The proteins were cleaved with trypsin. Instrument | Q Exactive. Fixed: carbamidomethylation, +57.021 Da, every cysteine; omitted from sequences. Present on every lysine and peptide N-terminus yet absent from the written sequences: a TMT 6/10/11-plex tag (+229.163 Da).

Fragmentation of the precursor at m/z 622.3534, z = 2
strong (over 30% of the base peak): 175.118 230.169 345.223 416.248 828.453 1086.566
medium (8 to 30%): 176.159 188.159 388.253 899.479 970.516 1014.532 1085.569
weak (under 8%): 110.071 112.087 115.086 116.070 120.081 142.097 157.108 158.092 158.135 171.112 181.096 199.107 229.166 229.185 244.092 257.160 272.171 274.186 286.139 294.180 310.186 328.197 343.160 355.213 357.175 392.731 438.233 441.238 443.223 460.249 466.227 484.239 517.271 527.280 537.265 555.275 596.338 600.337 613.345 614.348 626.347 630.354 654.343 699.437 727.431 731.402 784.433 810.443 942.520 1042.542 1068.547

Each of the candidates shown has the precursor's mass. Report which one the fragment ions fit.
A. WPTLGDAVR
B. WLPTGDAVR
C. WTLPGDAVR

Candidate A: WPTLGDAVR. The number of matched b and y ions is 13 for A, 10 for B and 10 for C.

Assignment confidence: near certain, 99%
Identified fragments: 112.087 (immonium R-NH3), 157.108 (y_1-H2O), 158.092 (y_1-NH3), 171.112 (int. LG), 175.118 (y_1), 181.096 (int. PT-H2O), 199.107 (int. PT), 230.169 (whole tag), 244.092 (int. GDA), 257.160 (y_2-NH3), 274.186 (y_2), 286.139 (int. LGD), 328.197 (y_3-NH3), 343.160 (int. GDAV), 345.223 (y_3), 357.175 (int. LGDA), 388.253 (a_1), 416.248 (b_1), 443.223 (y_4-NH3), 460.249 (y_4), 484.239 (int. PTLGD), 517.271 (y_5), 555.275 (int. PTLGDA), 596.338 (b_3-H2O), 613.345 (parent-H2O++), 614.348 (b_3), 630.354 (y_6), 699.437 (a_4), 727.431 (b_4), 731.402 (y_7), 810.443 (y_8-H2O), 828.453 (y_8), 899.479 (b_6), 942.520 (a_7), 970.516 (b_7)